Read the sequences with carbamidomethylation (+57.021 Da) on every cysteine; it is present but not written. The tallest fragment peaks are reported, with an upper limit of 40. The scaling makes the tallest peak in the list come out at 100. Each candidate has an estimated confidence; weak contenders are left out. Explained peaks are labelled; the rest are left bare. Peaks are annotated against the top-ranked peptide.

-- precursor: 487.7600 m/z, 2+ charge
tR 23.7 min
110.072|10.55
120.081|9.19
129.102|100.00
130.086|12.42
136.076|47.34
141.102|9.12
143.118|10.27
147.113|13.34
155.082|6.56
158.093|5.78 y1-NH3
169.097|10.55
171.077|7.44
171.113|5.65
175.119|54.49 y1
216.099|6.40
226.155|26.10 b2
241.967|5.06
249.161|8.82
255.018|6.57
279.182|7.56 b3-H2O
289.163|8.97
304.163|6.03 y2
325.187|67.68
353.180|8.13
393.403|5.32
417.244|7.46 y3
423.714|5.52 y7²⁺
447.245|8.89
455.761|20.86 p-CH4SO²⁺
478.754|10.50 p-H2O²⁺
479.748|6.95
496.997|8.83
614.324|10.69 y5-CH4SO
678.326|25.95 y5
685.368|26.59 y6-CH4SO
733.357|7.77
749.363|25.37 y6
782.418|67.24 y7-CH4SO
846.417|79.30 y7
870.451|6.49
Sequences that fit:
1) KPANM[Oxidation]LER, strong, 90%
Elemental formula: C40H71N13O13S
Monoisotopic mass: 973.5015 Da
Error: +4.0 ppm
Share of listed intensity explained: 49%
Bonds covered: 6 of 7
Neutral mass: 973.505 Da
Residues whose order the peaks leave open: N4-M5

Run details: The sample is from Homo sapiens. Dissociation method: HCD.